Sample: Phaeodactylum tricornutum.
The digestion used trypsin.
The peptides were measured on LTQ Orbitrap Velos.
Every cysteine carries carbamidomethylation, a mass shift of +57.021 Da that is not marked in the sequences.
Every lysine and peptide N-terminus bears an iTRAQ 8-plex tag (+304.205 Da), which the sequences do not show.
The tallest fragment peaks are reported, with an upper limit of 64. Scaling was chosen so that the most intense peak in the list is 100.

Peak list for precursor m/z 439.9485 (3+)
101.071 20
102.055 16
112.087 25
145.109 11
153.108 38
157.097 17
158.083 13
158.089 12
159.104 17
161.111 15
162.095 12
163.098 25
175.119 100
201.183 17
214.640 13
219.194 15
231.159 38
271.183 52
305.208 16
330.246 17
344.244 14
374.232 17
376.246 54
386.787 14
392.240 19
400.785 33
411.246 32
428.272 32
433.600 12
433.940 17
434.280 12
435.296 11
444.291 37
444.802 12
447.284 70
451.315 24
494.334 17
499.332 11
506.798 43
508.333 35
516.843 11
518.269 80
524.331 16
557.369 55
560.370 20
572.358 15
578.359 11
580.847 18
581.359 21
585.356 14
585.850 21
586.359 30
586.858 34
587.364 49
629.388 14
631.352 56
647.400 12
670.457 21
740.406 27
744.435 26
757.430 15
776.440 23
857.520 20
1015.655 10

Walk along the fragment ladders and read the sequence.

Precursor m/z = 439.9485, charge = 3+, neutral mass = 1316.824 Da.

In the y series, reading runs from the C-terminus and begins at water plus a proton (19.018):
y1 175.119: +156.101 = R
y 518.269: +343.150 = a gap, not read here
y 631.352: +113.083 = L/I
y 744.435: +113.083 = L/I
y 857.520: +113.085 = L/I
Taking the last y ion from MH+ leaves 460.31 = R with the terminal +304.21

Reading, N- to C-terminus: RLLL{343.150}R (unresolved stretches are given as masses). L is written for L/I.

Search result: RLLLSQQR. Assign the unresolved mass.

SQQ accounts for the 343.150 gap (calc. 343.149).
Whole peptide: calculated 1316.820 Da, measured 1316.824.

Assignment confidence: almost certain, 99%
Peaks accounted for:
| m/z | ion |
|---|---|
| 101.071 | imm Q |
| 112.087 | imm R-NH3 |
| 175.119 | y1 |
| 231.159 | b1^2+ |
| 344.244 | b3^2+ |
| 400.785 | b4^2+ |
| 433.940 | precursor-H2O^3+ |
| 435.296 | b5-H2O^2+ |
| 499.332 | b6-H2O^2+ |
| 508.333 | b6^2+ |
| 518.269 | y4 |
| 557.369 | b2-NH3 |
| 572.358 | b7^2+ |
| 631.352 | y5 |
| 670.457 | b3-NH3 |
| 744.435 | y6 |
| 857.520 | y7 |
| 1015.655 | b6 |